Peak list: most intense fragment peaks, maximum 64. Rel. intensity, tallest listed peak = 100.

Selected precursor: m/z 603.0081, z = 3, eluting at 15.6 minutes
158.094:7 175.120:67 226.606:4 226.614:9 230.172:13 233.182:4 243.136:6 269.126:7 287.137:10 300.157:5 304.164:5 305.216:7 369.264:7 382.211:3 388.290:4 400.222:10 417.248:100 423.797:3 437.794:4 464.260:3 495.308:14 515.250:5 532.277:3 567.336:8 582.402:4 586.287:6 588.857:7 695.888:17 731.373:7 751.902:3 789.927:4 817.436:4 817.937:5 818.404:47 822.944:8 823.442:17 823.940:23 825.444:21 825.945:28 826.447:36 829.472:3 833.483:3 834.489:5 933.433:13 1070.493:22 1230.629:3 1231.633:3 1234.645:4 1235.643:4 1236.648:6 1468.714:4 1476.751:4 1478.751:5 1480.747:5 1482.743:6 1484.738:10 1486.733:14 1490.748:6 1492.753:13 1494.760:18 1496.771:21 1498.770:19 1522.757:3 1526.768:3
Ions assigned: 175.12 y1 +R; 304.16 y2 +E; 417.25 y3 +L; 532.28 y4 +D; 731.37 y7 +GAA; 818.40 y8 +S; 933.43 y9 +D; 1070.49 y10 +H; 369.26 b1^2 +[TMTpro]-K[TMTpro]; 437.79 b2^2 +H; 495.31 b3^2 +D; 567.34 b5^2 +SG; 695.89 b8^2 +AAD; 158.09 y1-NH3; 287.14 y2-NH3; 400.22 y3-NH3; 515.25 y4-NH3; 586.29 y5-NH3; 243.14 internal LE; 300.16 internal ADL; 305.22 intact tag
Leading candidate: [TMTpro]-K[TMTpro]HDSGAADLER
Estimated confidence: 99%
Elemental formula: C64[13C]14H129N19[15N]4O25
Calculated monoisotopic mass: 1805.9881 Da
Error: +7.9 ppm
Matched intensity: 50%
Protein: Huntingtin-interacting protein K (Hypk, Q9CR41)
Order taken from the database: none

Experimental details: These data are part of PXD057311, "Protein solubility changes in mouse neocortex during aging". This one is from Mus musculus. The sample: run type: fraction series; material: neocortex; fraction: basic pH fraction 64. Enzymatic digestion was performed using trypsin. Run on Orbitrap Exploris 480, fragmented with HCD.